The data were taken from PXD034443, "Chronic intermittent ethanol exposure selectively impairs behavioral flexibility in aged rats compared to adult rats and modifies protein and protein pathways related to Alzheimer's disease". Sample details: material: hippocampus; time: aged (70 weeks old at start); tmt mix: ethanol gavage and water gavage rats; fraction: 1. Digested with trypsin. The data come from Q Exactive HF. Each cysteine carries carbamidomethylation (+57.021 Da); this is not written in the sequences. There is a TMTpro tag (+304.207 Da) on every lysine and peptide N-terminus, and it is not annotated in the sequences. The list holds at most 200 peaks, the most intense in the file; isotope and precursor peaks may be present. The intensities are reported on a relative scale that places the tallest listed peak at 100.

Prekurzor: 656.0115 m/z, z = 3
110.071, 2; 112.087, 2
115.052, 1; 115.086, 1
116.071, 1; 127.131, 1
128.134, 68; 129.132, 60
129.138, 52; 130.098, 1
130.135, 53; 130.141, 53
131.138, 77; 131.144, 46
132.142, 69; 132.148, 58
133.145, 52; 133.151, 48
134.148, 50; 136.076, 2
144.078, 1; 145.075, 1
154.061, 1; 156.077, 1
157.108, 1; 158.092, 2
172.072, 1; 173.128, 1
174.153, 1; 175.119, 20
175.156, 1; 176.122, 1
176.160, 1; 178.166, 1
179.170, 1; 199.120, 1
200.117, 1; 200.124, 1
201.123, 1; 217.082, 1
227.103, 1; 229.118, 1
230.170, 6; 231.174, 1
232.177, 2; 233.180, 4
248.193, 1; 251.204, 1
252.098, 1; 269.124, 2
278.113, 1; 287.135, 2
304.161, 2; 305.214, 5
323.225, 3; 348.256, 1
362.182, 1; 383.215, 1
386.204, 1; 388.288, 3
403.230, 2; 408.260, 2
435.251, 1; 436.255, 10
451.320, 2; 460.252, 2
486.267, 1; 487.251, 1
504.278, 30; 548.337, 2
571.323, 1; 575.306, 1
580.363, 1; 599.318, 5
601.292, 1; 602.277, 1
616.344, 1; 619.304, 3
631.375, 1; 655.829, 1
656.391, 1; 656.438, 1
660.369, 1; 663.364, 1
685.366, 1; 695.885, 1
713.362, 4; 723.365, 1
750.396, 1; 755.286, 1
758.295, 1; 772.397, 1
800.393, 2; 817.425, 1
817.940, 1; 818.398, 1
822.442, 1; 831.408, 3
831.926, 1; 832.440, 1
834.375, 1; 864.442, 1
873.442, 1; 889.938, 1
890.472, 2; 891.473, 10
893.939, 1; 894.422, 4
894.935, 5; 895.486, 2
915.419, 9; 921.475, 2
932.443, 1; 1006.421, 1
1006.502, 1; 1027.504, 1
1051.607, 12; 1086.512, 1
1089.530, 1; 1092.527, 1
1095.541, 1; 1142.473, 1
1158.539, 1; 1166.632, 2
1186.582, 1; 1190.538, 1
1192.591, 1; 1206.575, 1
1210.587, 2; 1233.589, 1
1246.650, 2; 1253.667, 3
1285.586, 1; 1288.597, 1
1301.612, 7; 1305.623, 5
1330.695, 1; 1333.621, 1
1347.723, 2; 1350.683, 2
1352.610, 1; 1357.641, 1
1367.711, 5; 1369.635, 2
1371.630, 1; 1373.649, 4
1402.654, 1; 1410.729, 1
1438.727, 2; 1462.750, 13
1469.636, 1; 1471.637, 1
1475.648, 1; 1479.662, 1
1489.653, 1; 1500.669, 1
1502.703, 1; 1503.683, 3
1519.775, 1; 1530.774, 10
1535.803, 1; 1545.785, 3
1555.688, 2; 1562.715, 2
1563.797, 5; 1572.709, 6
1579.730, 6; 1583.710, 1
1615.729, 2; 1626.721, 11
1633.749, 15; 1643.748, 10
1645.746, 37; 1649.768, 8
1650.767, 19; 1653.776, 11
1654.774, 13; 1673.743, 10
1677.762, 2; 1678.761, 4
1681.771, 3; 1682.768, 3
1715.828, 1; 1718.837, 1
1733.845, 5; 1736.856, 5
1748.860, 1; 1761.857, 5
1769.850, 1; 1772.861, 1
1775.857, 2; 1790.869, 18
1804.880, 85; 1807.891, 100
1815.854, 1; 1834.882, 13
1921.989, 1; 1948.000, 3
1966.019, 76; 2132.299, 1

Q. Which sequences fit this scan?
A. MYNSDKDTVER, 99%

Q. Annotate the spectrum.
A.
112.087  R-17 immonium
127.131  tag reporter
128.134  tag reporter
129.132  tag reporter
129.138  tag reporter
130.135  tag reporter
130.141  tag reporter
131.138  tag reporter
131.144  tag reporter
132.142  tag reporter
132.148  tag reporter
133.145  tag reporter
133.151  tag reporter
134.148  tag reporter
136.076  Y immonium
157.108  y1-18
158.092  y1-17
175.119  y1
176.122  y1 iso1
287.135  y2-17
304.161  y2
305.214  intact tag
386.204  y3-17
403.230  y3
408.260  a1
436.255  b1
486.267  y4-18
487.251  y4-17
504.278  y4
571.323  a2
575.306  y7-17^2
599.318  b2
601.292  y5-18
602.277  y5-17
619.304  y5
663.364  DKD internal
685.366  a3
713.362  b3
723.365  b7-17^2
750.396  SDKD internal
772.397  a4
800.393  b4
915.419  b5
1051.607  y6
1166.632  y7
1253.667  y8
1330.695  b6-17
1347.723  b6
1350.683  y9-17
1367.711  y9
1462.750  b7
1530.774  y10
1535.803  a8
1545.785  b8-18
1563.797  b8
1966.019  parent

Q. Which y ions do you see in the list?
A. y1, y2, y3, y4, y5, y6, y7, y8, y9 and y10.

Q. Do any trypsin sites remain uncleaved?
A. Count: 1. Location: after K6.

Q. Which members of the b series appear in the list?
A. b1, b2, b3, b4, b5, b6, b7 and b8.